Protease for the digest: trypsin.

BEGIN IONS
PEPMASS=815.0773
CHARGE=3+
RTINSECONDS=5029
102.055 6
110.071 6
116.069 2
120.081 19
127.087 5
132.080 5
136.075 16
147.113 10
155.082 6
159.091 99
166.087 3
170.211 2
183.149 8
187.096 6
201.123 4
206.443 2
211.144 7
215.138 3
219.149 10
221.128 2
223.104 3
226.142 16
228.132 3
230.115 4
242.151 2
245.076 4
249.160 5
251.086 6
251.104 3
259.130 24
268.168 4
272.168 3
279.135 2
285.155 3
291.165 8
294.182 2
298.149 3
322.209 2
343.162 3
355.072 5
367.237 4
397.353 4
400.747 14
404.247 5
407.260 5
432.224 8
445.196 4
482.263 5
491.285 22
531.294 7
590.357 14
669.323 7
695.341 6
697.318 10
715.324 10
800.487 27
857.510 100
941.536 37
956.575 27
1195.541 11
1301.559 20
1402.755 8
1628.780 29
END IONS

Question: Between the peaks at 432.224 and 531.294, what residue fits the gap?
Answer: The spacing comes out at 99.070. That corresponds to valine (V), residue mass 99.068.

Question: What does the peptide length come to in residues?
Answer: 22 amino acid residues.

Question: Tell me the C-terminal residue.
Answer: Lysine [K].

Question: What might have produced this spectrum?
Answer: FVGQVTFDYDEWVGPLVSISGK
Conf.: very high, 99%
Runners-up: -

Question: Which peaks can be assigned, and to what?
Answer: 857.510 = y9, 159.091 = W immonium, 956.575 = y10, 800.487 = y8, 491.285 = y5, 1301.559 = b11, 120.081 = F immonium, 136.075 = Y immonium, 400.747 = y8++, 590.357 = y6, 147.113 = y1, 219.149 = a2, 291.165 = y3, 432.224 = b4, 183.149 = internal-PL-CO, 531.294 = b5, 211.144 = internal-PL, 155.082 = internal-GP, 102.055 = E immonium, 404.247 = y4, 127.087 = internal-GP-CO, 268.168 = internal-GPL, 201.123 = internal-VT, 245.076 = internal-DE, 285.155 = internal-VGQ

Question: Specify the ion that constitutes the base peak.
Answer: The identity of the m/z 857.510 peak is y9: the last 9 residues (GPLVSISGK), charge 1+.

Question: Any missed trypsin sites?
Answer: Zero.

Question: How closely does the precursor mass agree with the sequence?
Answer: Compared with the calculated m/z (815.0775), the error amounts to -0.3 ppm.